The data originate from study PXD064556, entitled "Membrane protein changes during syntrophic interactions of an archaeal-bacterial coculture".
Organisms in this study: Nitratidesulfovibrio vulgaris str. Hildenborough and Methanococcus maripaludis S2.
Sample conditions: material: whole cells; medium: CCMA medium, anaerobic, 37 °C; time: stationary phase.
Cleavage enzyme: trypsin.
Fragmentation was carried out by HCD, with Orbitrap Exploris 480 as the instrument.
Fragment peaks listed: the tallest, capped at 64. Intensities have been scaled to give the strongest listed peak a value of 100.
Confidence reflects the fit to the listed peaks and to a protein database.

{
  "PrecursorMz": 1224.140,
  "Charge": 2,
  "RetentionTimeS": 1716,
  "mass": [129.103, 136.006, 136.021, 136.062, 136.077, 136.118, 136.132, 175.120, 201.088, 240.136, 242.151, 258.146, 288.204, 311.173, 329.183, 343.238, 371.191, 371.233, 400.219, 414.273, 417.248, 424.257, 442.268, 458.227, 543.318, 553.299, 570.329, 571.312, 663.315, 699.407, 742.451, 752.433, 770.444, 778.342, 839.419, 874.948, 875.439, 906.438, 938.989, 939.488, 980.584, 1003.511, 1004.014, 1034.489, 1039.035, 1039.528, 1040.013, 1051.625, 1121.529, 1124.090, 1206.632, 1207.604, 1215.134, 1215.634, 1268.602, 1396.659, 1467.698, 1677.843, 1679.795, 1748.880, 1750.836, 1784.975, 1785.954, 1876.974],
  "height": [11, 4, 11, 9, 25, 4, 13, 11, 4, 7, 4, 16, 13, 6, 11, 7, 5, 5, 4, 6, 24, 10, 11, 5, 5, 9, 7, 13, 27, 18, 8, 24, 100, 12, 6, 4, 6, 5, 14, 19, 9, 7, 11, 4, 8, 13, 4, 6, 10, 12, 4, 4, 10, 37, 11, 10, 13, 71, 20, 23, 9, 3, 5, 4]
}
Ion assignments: 175.120 [y1]; 288.204 [y2]; 417.248 [y3]; 663.315 [y5]; 778.342 [y6]; 906.438 [y7]; 1034.489 [y8]; 1121.529 [y9]; 1268.602 [y10]; 1396.659 [y11]; 1467.698 [y12]; 1677.843 [y14]; 839.419 [y14^2+]; 1748.880 [y15]; 874.948 [y15^2+]; 1876.974 [y16]; 938.989 [y16^2+]; 1003.511 [y17^2+]; 1039.035 [y18^2+]; 1124.090 [y20^2+]; 258.146 [b3]; 371.233 [b4]; 442.268 [b5]; 571.312 [b6]; 699.407 [b7]; 770.444 [b8]; 980.584 [b10]; 1051.625 [b11]; 1784.975 [b17]; 400.219 [y3-17]; 240.136 [b3-18]; 424.257 [b5-18]; 553.299 [b6-18]; 752.433 [b8-18]; 343.238 [a4]; 414.273 [a5]; 543.318 [a6]; 742.451 [a8]; 1215.134 [precursor-18^2+]; 1215.634 [precursor-17^2+]; 201.088 [internal AE]; 242.151 [internal GLA]; 311.173 [internal AEK-18]; 329.183 [internal AEK]; 939.488 [y16^2+ isotope]; 1004.014 [y17^2+ isotope]; 1039.528 [y18^2+ isotope]
First choice: SIGLAEKAPIAQFSQKDMDELR
Estimated probability: 50%
Lower-ranked matches: SIGLAEKAPIAQFSQKDMDEIR (50%)